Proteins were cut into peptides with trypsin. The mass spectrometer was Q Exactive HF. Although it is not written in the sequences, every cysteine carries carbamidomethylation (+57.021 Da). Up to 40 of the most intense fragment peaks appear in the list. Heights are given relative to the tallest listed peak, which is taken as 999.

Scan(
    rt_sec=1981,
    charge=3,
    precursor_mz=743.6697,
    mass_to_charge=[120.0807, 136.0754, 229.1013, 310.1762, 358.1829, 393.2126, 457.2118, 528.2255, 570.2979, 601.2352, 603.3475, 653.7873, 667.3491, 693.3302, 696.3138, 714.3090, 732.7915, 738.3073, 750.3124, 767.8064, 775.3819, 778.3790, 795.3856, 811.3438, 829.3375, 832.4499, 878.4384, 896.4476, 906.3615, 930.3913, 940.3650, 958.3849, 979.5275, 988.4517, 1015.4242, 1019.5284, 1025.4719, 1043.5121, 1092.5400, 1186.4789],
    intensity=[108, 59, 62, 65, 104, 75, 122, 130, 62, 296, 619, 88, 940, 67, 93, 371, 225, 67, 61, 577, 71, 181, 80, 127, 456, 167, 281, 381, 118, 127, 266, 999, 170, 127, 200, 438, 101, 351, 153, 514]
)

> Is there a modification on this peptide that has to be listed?
Yes. The peptide carries the following: oxidation on M16.

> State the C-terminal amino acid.
K (lysine).

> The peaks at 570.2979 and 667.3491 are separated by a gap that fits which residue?
A residue mass of 97.0528, that of proline (P), matches the observed gap of 97.0512.

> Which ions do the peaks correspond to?
310.1762 (y2 +YK); 457.2118 (y3 +M[Oxidation]); 570.2979 (y4 +L); 667.3491 (y5 +P); 896.4476 (y7 +TQ); 1043.5121 (y8 +F); 601.2352 (b5); 714.3090 (b6 +I); 829.3375 (b7 +D); 958.3849 (b8 +E); 528.2255 (b9^2 +P); 1186.4789 (b10 +M); 393.2126 (y3-CH4SO); 603.3475 (y5-CH4SO); 778.3790 (y6-NH3); 832.4499 (y7-CH4SO); 878.4384 (y7-H2O); 979.5275 (y8-CH4SO); 696.3138 (b6-H2O); 811.3438 (b7-H2O); 940.3650 (b8-H2O); 930.3913 (a8); 229.1013 (internal-PM); 120.0807 (Imm-F); 136.0754 (Imm-Y)

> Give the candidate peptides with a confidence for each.
YGHNEIDEPMFTQPLM[Oxidation]YK (near certain)